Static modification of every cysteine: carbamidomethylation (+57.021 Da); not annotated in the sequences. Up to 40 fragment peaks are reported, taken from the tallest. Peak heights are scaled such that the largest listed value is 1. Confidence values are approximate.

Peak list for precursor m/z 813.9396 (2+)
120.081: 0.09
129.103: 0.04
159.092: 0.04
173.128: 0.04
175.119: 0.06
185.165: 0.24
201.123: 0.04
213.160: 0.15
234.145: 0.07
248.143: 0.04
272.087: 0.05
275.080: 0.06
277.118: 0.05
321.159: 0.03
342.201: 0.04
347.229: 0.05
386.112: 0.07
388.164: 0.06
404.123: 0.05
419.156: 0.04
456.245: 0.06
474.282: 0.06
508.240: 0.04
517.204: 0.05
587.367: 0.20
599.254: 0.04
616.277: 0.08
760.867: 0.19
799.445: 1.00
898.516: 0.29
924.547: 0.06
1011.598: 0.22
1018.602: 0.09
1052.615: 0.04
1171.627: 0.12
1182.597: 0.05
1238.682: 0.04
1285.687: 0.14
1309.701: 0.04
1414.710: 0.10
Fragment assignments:
ion	m/z
y1	175.12
y3	474.28
y4	587.37
y6	799.45
y7	898.52
y8	1011.60
y9	1171.63
y11	1414.71
b2	213.16
b3	342.20
b4	456.25
b5	616.28
b5-NH3	599.25
a2	185.17
int. NC	275.08
int. ENC-H2O	386.11
int. NCL	388.16
int. ENC	404.12
int. ENCL	517.20
immonium W	159.09
First choice: LVENCLVPDLWIR
Confidence: confident, 99%
Molecular formula: C74H119N19O20S
Bonds covered: 9 of 12
Source protein: Spliceosome associated factor 3, U4/U6 recycling protein (SART3, Q15020)
Species: Homo sapiens
Measured neutral mass: 1625.865 Da
Order not shown by the fragments: L1-V2, P8-D9, W11-I12

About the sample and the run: Biological source: Homo sapiens. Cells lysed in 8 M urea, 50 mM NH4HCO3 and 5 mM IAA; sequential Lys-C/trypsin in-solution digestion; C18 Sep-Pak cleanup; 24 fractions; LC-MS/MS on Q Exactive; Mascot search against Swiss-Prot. Experimental condition: run type: fraction series; strain: MHCC97H; material: cells; health: hepatocellular carcinoma; method: Q Exactive, data-dependent LC-MS/MS; fraction: fraction 15. Ions fragmented via HCD.